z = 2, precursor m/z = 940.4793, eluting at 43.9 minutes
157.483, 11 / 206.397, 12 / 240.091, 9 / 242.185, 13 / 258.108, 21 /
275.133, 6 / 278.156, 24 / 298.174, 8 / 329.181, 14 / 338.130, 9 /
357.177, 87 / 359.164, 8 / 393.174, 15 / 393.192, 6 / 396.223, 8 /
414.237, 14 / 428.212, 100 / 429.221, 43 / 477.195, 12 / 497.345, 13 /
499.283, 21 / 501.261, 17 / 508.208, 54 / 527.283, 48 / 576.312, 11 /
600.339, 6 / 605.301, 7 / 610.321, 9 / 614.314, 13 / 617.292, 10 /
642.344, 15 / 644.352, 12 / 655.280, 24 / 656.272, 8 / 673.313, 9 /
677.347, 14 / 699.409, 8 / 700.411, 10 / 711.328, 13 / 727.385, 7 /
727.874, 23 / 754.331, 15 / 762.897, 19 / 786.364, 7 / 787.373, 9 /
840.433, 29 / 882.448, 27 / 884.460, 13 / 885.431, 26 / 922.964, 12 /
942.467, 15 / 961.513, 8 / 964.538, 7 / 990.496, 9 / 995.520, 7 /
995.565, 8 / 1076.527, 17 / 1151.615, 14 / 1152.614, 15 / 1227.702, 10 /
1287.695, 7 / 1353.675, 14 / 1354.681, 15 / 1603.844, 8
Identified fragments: -
Possible identities: unassigned

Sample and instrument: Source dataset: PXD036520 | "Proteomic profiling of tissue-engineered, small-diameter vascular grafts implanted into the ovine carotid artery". The specimen is from Ovis aries. The enzyme used for digestion was trypsin. Instrument of acquisition: timsTOF Pro.